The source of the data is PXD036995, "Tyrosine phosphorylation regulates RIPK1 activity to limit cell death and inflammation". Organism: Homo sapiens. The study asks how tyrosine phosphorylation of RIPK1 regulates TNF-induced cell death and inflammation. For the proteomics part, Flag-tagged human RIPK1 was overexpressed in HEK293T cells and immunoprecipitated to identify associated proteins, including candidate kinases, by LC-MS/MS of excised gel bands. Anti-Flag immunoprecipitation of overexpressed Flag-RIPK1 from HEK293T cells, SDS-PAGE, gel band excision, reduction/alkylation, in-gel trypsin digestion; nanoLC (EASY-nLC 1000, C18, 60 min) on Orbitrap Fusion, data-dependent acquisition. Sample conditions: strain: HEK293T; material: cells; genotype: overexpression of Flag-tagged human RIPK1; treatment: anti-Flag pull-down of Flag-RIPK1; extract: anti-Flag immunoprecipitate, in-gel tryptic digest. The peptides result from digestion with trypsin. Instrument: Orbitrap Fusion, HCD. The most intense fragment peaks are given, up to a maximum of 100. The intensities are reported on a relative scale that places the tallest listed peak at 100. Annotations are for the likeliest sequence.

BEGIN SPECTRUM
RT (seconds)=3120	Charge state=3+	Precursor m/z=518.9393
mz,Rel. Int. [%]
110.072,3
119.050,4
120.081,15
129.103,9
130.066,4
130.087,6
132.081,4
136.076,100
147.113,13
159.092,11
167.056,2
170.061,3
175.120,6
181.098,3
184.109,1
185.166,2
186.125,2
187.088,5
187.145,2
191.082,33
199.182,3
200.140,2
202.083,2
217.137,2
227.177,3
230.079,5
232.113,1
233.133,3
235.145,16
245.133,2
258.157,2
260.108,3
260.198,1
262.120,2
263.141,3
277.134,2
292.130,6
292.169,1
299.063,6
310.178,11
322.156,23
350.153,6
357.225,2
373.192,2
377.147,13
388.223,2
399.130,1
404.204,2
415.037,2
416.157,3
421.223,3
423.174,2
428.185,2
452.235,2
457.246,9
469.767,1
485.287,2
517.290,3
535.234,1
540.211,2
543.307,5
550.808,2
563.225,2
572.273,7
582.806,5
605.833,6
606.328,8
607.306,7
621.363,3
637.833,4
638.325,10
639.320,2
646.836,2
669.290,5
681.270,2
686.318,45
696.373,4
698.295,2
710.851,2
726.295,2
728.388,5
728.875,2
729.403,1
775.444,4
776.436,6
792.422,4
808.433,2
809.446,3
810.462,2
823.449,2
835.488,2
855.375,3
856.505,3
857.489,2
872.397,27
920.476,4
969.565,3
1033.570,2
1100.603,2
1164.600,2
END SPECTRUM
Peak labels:
175.120	y1+
322.156	y2+
421.223	y3+
607.306	y4+
792.422	y5+
920.476	y6+
1033.570	y7+
517.290	y7++
1164.600	y8+
582.806	y8++
646.836	y9++
263.141	b2+
258.157	y2-CH4SO+
357.225	y3-CH4SO+
404.204	y3-NH3+
543.307	y4-CH4SO+
452.235	y6-NH3++
969.565	y7-CH4SO+
485.287	y7-CH4SO++
1100.603	y8-CH4SO+
550.808	y8-CH4SO++
638.325	y9-NH3++
245.133	b2-H2O+
373.192	b3-H2O+
235.145	a2+
423.174	internal YQM
136.076	Y immonium
159.092	W immonium
Rank 1: VYQMLQK[+57.0215]WVM[+15.9949]R
Reliability: 90%
Modified residues: carbamidomethylation on K7 and oxidation on M10; Monoisotopic mass: 1553.7847 Da; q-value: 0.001; Precursor neutral mass: 1553.796 Da